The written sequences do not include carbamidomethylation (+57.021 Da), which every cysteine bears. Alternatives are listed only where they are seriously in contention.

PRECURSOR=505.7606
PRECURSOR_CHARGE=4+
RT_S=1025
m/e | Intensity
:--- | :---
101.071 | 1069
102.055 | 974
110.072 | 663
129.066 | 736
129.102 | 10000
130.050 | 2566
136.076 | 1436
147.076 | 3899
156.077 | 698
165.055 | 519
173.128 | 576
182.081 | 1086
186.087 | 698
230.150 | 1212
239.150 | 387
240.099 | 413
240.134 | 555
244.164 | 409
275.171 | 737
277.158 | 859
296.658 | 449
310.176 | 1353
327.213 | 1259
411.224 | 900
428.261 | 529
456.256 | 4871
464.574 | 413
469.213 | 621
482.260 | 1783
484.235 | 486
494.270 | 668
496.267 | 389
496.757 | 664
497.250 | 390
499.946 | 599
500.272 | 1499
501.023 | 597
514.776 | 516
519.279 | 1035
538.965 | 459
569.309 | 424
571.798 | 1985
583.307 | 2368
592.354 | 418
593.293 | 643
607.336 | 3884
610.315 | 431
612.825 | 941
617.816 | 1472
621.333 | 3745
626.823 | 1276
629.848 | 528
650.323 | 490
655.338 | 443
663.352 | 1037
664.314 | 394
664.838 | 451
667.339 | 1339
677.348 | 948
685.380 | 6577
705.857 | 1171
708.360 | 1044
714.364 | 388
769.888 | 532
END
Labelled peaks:
mz,ion
182.081,y1 +Y
310.176,y2 +K
411.224,y3 +T
482.260,y4 +A
610.315,y5 +Q
667.339,y6 +G
327.213,b3 +RVA
456.256,b4 +E
277.158,b5(2+) +P
519.279,b9(2+)
583.307,b10(2+) +Q
626.823,b11(2+) +S
677.348,b12(2+) +T
705.857,b13(2+) +G
769.888,b14(2+) +Q
147.076,y2-NH3(2+)
593.293,y5-NH3
296.658,y5-H2O(2+)
239.150,b2-NH3
617.816,b11-H2O(2+)
428.261,a4
101.071,Q immonium
102.055,E immonium
136.076,Y immonium
Assignment: RVAEPAQREQSTGQATKY
Probability: 0.99
Chemical formula: C84H138N28O30 | Theoretical neutral mass: 2019.0134 Da | Explained intensity: 39% | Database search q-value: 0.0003 | Protein: Copine-6 (CPNE6, O95741) | Location: 418-435 | Measured neutral mass: 2019.013 Da | Specificity: one end was not made by the enzyme | Residues whose order the peaks leave open: R1-A3, A6-E9

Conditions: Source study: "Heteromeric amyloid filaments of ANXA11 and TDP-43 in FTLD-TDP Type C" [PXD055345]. The sample was prepared from Homo sapiens. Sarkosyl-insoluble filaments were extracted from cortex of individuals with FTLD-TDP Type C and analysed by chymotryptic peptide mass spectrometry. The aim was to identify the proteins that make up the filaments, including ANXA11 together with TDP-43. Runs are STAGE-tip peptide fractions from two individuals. Conditions of this sample: material: prefrontal cortex, sarkosyl-insoluble filament extract; clinical group: FTLD-TDP type C; extract: sarkosyl-insoluble, chymotrypsin digest; fraction: 1. Proteins were proteolysed with chymotrypsin. Recorded with HCD fragmentation (instrument: Q Exactive Plus).